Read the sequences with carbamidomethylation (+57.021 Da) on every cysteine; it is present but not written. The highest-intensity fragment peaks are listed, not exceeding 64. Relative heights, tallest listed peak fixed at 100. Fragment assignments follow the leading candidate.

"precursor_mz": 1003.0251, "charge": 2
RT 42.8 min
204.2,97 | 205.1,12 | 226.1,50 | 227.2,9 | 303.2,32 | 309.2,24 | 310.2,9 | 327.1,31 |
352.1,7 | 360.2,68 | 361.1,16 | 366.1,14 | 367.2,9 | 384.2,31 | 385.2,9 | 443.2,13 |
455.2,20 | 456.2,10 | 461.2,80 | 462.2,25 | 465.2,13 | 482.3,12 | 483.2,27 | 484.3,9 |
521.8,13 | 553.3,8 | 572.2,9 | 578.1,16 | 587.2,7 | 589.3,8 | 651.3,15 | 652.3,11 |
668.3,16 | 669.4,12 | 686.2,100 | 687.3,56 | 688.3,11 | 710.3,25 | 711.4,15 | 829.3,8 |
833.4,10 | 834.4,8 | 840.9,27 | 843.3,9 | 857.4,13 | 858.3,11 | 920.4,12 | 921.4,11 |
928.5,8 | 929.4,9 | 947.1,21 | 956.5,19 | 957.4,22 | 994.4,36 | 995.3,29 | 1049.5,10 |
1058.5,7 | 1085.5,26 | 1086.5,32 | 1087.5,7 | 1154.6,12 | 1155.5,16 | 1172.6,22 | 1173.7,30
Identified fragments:
  204.2 y2 +GK
  303.2 y3 +V
  360.2 y4 +G
  461.2 y5 +T
  589.3 y6 +Q
  686.2 y7 +P
  833.4 y8 +F
  920.4 y9 +S
  1049.5 y10 +E
  482.3 b4
  710.3 b6 +VE
  857.4 b7 +F
  956.5 b8 +V
  1085.5 b9 +E
  1172.6 b10 +S
  587.2 b10^2+
  443.2 y5-H2O
  572.2 y6-NH3
  465.2 b4-NH3
  1154.6 b10-H2O
  1155.5 b10-NH3
  553.3 a5
  829.3 a7
  928.5 a8
  994.4 precursor-H2O^2+
  361.1 y4 isotope
  462.2 y5 isotope
  687.3 y7 isotope
Proposed peptide: IPDRVEFVESFPQTGVGK (confidence 99%)
Formula: C91H141N23O28
Share of listed intensity explained: 56%
Bond coverage: 12 of 17
Protein's organism: Bacillus subtilis
Neutral mass: 2004.036 Da

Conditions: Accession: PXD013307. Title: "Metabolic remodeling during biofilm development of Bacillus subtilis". Taxon: Bacillus subtilis subsp. subtilis NCIB 3610 = ATCC 6051 = DSM 10. Sample conditions: strain: NCIB 3610; material: pellicle biofilm cells; time: 32 h. The protease used was trypsin. Fragmentation was carried out by HCD. Low-resolution MS/MS; allow 0.5 m/z on fragment masses.